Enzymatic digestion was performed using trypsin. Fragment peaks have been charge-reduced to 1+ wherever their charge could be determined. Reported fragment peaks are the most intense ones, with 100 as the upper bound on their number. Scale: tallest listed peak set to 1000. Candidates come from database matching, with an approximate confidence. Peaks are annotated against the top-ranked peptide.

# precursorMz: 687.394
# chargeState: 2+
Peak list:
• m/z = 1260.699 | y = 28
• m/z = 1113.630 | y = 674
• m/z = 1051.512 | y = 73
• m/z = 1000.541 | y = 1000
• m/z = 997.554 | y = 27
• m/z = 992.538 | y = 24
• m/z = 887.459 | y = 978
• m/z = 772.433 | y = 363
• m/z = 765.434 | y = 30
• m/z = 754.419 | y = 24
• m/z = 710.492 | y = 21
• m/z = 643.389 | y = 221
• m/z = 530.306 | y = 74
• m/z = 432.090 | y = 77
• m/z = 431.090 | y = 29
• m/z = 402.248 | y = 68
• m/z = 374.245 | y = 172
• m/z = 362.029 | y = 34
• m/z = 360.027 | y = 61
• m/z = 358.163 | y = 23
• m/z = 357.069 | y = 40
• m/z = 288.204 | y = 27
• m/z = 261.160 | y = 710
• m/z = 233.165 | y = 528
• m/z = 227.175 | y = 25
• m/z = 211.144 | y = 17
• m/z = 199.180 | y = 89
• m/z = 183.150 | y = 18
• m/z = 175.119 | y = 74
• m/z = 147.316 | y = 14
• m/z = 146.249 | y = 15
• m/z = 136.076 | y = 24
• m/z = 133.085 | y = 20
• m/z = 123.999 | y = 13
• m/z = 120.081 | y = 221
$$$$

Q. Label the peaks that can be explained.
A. 120.081: immonium F; 175.119: y1; 199.180: int II-CO; 227.175: int II; 233.165: a2; 261.160: b2; 288.204: y2; 358.163: int IDE; 374.245: b3; 402.248: y3; 530.306: y4; 643.389: y5; 754.419: y6-H2O; 772.433: y6; 887.459: y7; 1000.541: y8; 1113.630: y9; 1260.699: y10

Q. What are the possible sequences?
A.
#1 LFIIDELQNLR (99%)

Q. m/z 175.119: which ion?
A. mz=175.119; ion=y1; description=the last residue (R), charge 1+

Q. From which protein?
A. thioredoxin-dependent peroxiredoxin (LOC113493007, A0A7E5VE60, Trichoplusia ni), residues 196 to 206.

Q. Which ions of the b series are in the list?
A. b2 and b3.